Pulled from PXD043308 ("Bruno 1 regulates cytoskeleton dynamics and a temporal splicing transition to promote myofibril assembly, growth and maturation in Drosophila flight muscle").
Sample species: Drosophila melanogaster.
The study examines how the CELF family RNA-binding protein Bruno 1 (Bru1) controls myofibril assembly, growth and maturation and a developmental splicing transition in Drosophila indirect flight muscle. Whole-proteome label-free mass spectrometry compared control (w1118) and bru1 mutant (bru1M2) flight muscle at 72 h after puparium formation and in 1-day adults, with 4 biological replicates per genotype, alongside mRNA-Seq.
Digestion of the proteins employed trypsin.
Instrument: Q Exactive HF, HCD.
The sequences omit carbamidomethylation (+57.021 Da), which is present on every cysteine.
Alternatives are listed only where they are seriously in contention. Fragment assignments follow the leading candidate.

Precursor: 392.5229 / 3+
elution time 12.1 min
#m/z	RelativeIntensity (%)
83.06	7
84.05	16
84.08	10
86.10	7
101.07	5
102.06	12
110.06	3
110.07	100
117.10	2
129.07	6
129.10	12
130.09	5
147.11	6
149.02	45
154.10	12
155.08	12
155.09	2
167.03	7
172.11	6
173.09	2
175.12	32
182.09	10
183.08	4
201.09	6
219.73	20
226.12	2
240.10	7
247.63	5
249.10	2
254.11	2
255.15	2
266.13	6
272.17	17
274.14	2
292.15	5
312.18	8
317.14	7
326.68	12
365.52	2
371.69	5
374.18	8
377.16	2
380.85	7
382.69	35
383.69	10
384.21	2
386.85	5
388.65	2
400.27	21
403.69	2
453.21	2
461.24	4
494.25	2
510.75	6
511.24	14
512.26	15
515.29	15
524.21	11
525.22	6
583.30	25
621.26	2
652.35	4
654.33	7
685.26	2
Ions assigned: y1 (175.12), y2 (272.17), y3 (400.27), y4 (515.29), y5 (652.35), y5 2+ (326.68), b2 (266.13), b4 (524.21), b6 2+ (388.65), y2-NH3 (255.15), y8-H2O 2+ (510.75), y8-NH3 2+ (511.24), b2-NH3 (249.10), b3-H2O (377.16), prec-NH3 3+ (386.85), imm. E-H2O (84.05), imm. K-NH3 (84.08), imm. Q (101.07), imm. E (102.06), imm. H (110.07)
Match: HQEEHDKPR [99%]
Modified residues: none
Formula: C48H74N18O17
Calculated monoisotopic mass: 1174.5479 Da
Matched intensity: 46%
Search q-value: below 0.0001
From protein: Levy, isoform A (levy, Q9W1N3)
Organism: Drosophila melanogaster
Neutral mass: 1174.547 Da